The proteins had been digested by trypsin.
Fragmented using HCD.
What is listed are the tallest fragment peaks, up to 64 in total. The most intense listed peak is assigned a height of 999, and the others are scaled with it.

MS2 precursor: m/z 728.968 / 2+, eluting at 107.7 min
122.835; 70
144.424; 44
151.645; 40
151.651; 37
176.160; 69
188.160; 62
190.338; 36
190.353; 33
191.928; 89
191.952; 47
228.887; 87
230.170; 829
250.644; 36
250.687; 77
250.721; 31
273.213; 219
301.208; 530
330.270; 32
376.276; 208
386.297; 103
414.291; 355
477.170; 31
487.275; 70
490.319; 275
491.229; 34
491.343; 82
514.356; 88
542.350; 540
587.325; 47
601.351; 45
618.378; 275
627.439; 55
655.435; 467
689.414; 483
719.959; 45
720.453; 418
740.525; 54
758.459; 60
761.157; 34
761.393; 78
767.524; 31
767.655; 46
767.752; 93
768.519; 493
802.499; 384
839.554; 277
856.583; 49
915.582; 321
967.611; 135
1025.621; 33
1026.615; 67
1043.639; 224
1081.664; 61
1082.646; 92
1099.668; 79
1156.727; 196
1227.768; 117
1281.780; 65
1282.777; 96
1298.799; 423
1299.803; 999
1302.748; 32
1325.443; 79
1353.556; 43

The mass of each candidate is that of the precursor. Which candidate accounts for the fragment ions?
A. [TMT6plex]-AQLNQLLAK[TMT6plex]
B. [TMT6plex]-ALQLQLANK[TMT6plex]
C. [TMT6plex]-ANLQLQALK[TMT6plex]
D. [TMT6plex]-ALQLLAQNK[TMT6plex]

D. Ion matches (b and y): 6 for A, 12 for B, 4 for C and 16 for D.

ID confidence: 99%
What each peak is: tag ion = 230.17, a1 = 273.21, b1 = 301.21, y1 = 376.28, a2 = 386.30, b2 = 414.29, y2 = 490.32, a3 = 514.36, b3 = 542.35, y3-NH3 = 601.35, y3 = 618.38, a4 = 627.44, b4 = 655.44, y4 = 689.41, p-H2O++ = 719.96, p-NH3++ = 720.45, a5 = 740.53, b5 = 768.52, y5 = 802.50, b6 = 839.55, y6 = 915.58, b7 = 967.61, y7-NH3 = 1026.62, y7 = 1043.64, b8 = 1081.66, y8 = 1156.73